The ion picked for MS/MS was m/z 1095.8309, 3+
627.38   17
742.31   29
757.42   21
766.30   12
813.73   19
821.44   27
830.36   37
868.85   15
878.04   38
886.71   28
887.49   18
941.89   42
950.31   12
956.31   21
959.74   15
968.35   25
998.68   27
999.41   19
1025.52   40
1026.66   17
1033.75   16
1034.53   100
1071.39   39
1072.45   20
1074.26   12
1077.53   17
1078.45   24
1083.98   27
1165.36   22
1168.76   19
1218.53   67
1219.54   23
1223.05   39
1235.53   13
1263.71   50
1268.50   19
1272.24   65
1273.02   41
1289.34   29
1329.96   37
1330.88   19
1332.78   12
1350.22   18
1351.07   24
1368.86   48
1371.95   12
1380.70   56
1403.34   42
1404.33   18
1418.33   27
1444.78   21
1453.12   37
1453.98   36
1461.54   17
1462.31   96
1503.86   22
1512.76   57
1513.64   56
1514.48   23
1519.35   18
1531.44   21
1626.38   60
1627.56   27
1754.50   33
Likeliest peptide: M(+15.99)TMAVAESLREDYLQQNAFDDVDTYTSR - 70% / MTM(+15.99)AVAESLREDYLQQNAFDDVDTYTSR - 30%
The peaks do not settle the modification site.
Source protein: V-type ATP synthase alpha chain (atpA, A0A2T5IRF4) | Location: 488-515 | Neutral mass: 3284.471 Da
Annotated peaks (best match): y5 (627.38) | y6 (742.31) | y8 (956.31) | y9 (1071.39) | y10 (1218.53) | y11 (1289.34) | y12 (1403.34) | y13 (1531.44) | y13++ (766.30) | y14++ (830.36) | y15++ (886.71) | y16++ (968.35) | y19++ (1168.76) | y21++ (1268.50) | y23++ (1368.86) | y24++ (1418.33) | y26++ (1519.35) | b9 (950.31) | b11 (1235.53) | b13++ (757.42) | b14++ (813.73) | b15 (1754.50) | b15++ (878.04) | b16++ (941.89) | b17++ (998.68) | b18++ (1034.53) | b20++ (1165.36) | b21++ (1223.05) | b23++ (1329.96) | b24++ (1380.70) | b25++ (1462.31) | b26++ (1512.76) | y14-H2O++ (821.44) | y25-H2O++ (1444.78) | b15-H2O++ (868.85) | a10 (1078.45) | b18-H2O++ or y17++ (1025.52) | y9 13C (1072.45) | y10 13C (1219.54) | y12 13C (1404.33)

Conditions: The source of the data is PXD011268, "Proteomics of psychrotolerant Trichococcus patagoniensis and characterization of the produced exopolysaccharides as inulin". Organism of origin: Trichococcus patagoniensis. Conditions of this sample: strain: DSM 18806T; material: cells; treatment: growth at 0 °C; extract: French press lysate, in-gel tryptic digest; fraction: gel slice b. Digested with trypsin. Setup: LTQ Orbitrap, CID. Fragments were measured at unit resolution, so match them within 0.5 m/z.